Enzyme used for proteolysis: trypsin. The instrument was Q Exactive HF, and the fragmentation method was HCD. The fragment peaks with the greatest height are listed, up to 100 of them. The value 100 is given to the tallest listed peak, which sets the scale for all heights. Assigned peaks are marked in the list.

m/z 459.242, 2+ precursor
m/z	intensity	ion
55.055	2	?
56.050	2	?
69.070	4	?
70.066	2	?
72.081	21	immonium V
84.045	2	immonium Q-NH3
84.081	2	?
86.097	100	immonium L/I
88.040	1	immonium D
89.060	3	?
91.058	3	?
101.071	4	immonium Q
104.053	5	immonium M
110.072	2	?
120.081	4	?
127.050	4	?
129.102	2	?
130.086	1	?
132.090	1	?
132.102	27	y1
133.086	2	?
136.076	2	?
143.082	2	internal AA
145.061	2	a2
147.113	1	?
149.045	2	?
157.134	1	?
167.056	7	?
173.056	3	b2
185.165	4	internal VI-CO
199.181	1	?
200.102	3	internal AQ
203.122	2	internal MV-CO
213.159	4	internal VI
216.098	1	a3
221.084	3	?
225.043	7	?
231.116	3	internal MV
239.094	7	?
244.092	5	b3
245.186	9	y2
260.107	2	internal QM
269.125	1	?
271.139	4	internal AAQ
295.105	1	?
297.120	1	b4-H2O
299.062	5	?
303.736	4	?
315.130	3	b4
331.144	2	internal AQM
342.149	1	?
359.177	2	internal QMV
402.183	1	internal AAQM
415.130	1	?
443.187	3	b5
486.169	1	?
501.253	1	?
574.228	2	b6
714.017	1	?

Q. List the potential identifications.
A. GDAAQMVIL
Chance of being right: 99%
Could also be: none close